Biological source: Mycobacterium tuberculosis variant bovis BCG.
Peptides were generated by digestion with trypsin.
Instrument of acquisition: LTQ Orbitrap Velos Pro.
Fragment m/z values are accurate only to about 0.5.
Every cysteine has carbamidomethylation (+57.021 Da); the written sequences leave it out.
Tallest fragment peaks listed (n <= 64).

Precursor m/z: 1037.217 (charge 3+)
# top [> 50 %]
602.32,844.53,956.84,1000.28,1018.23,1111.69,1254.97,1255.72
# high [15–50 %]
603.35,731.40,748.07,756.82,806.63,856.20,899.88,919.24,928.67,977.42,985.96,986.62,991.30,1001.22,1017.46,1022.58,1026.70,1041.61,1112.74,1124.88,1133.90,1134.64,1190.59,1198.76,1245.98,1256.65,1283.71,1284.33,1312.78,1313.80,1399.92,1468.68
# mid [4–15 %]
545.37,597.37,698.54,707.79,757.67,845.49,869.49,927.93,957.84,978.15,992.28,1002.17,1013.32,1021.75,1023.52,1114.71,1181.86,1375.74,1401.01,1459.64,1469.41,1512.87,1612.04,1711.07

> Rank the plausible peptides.
WVFEARPDLPTTVVVSGGSAPVLEGPSSVR, probability 99%

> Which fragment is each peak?
545.37 y5+ | 602.32 y6+ | 731.40 y7+ | 844.53 y8+ | 1111.69 y11+ | 1198.76 y12+ | 1255.72 y13+ | 1399.92 y15+ | 1114.71 b9+ | 1512.87 b13+ | 1612.04 b14+ | 806.63 b14++ | 1711.07 b15+ | 856.20 b15++ | 927.93 b17++ | 956.84 b18++ | 1000.28 b19++ | 1133.90 b22++ | 1190.59 b23++ | 1254.97 b24++ | 1468.68 b29++ | 1022.58 y10-H2O+ | 869.49 b7-NH3+ | 919.24 b17-H2O++ | 991.30 b19-H2O++ | 1026.70 b20-H2O++ | 1124.88 b22-H2O++ | 899.88 y19++ or b16++ | 1312.78 y14+ or b11+ | 603.35 y6+ isotope | 845.49 y8+ isotope | 1023.52 y10-H2O+ isotope | 1256.65 y13+ isotope | 1401.01 y15+ isotope

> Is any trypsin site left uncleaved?
Missed cleavages: none.

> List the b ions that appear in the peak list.
b9, b13, b14, b15, b17, b18, b19, b22, b23, b24 and b29.

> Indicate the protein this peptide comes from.
ESX-5 secretion system protein EccD5 (eccD5, P9WNP9), residues 318 to 347.

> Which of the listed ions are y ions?
y5, y6, y7, y8, y11, y12, y13 and y15.